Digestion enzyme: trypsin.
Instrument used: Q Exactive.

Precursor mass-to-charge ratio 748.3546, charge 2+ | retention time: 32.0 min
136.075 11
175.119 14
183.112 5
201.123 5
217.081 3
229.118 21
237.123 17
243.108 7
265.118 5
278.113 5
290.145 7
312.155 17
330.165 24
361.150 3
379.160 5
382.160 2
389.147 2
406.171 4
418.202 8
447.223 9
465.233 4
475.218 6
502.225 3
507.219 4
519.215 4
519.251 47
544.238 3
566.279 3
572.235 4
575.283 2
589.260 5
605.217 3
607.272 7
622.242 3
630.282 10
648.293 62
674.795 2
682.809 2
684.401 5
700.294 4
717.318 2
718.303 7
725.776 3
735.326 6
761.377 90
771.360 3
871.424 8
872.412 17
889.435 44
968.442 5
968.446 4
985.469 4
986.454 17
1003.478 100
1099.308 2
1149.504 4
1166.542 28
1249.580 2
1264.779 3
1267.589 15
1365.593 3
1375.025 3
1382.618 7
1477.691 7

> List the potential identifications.
LDTYNQLETQDR - 99%

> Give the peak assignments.
m/z 136.075: immonium Y
m/z 175.119: y1
m/z 201.123: a2
m/z 217.081: DT internal
m/z 229.118: b2
m/z 237.123: TY-CO internal
m/z 243.108: NQ internal
m/z 265.118: TY internal
m/z 278.113: YN internal
m/z 290.145: y2
m/z 312.155: b3-H2O
m/z 330.165: b3
m/z 361.150: TYN-H2O internal
m/z 379.160: TYN internal
m/z 406.171: YNQ internal
m/z 418.202: y3
m/z 475.218: b4-H2O
m/z 502.225: y4-NH3
m/z 507.219: TYNQ internal
m/z 519.251: y4
m/z 589.260: b5-H2O
m/z 607.272: b5
m/z 630.282: y5-H2O
m/z 648.293: y5
m/z 682.809: y11-H2O(2+)
m/z 717.318: b6-H2O
m/z 718.303: b6-NH3
m/z 735.326: b6
m/z 761.377: y6
m/z 871.424: y7-H2O
m/z 872.412: y7-NH3
m/z 889.435: y7
m/z 985.469: y8-H2O
m/z 986.454: y8-NH3
m/z 1003.478: y8
m/z 1166.542: y9
m/z 1249.580: y10-H2O
m/z 1267.589: y10
m/z 1365.593: y11-NH3
m/z 1382.618: y11

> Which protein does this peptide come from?
Protein-arginine kinase (mcsB, P65205), residues 248 to 259.

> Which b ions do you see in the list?
b2, b3, b5 and b6.

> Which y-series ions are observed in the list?
y1, y2, y3, y4, y5, y6, y7, y8, y9, y10 and y11.